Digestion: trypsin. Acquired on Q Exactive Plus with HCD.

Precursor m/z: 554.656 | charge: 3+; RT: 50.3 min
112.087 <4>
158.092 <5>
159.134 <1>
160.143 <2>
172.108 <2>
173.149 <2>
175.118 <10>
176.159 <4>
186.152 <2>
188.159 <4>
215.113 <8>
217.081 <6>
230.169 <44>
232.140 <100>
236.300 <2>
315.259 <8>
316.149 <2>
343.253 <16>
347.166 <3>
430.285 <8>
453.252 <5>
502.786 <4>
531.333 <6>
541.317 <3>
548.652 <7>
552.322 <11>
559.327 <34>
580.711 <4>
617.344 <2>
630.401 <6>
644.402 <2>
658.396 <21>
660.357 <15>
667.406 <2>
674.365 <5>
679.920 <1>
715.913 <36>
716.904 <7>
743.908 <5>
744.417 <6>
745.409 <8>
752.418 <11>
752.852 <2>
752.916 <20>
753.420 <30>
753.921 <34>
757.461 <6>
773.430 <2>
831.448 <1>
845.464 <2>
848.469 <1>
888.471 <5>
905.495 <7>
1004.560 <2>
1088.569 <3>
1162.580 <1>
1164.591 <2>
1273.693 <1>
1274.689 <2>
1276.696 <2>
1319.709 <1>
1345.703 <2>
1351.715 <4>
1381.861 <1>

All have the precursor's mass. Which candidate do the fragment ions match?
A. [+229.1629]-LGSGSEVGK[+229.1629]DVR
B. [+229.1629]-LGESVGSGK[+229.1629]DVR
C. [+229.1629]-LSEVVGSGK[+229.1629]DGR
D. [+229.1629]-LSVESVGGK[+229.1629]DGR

Candidate C: [+229.1629]-LSEVVGSGK[+229.1629]DGR. Matched fragment ions of the b and y series: 5 for A, 5 for B, 18 for C and 12 for D.

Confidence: high
Fragment ions:
- 112.087: immonium R-NH3
- 158.092: y1-NH3
- 175.118: y1
- 215.113: y2-NH3
- 217.081: internal-SE
- 230.169: cleaved tag
- 232.140: y2
- 315.259: a1
- 316.149: internal-SEV
- 343.253: b1
- 347.166: y3
- 430.285: b2
- 453.252: y7(2+)
- 502.786: y8(2+)
- 531.333: a3
- 541.317: b3-H2O
- 548.652: prec-H2O(3+)
- 552.322: y9(2+)
- 559.327: b3
- 617.344: internal-SGK[+229.1629]D
- 630.401: a4
- 658.396: b4
- 660.357: y11(2+)
- 715.913: b10(2+)
- 744.417: b11(2+)
- 757.461: b5
- 831.448: y6-NH3
- 848.469: y6
- 888.471: y7-NH3
- 905.495: y7
- 1004.560: y8
- 1319.709: y11